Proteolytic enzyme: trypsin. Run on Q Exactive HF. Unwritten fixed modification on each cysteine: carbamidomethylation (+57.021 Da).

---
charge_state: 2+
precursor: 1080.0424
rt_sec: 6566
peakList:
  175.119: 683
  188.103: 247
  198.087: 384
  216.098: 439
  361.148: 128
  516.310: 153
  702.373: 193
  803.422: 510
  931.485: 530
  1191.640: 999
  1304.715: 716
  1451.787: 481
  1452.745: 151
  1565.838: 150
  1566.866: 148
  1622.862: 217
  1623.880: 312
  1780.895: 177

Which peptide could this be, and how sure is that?
NTYGTGNFLIFQTGEEIVR (prob. 99%)

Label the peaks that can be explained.
175.119 is y1 | 516.310 is y4 | 702.373 is y6 | 803.422 is y7 | 931.485 is y8 | 1191.640 is y10 | 1304.715 is y11 | 1451.787 is y12 | 1565.838 is y13 | 1622.862 is y14 | 1780.895 is y16 | 216.098 is b2 | 198.087 is b2-H2O | 361.148 is b3-H2O | 188.103 is a2

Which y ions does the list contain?
y1, y4, y6, y7, y8, y10, y11, y12, y13, y14 and y16.

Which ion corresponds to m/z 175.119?
The signal at m/z 175.119 is annotated y1: the last residue (R), charge 1+.

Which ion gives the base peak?
The ion y10 gives the peak at m/z 1191.640; it corresponds to the last 10 residues (IFQTGEEIVR), charge 1+.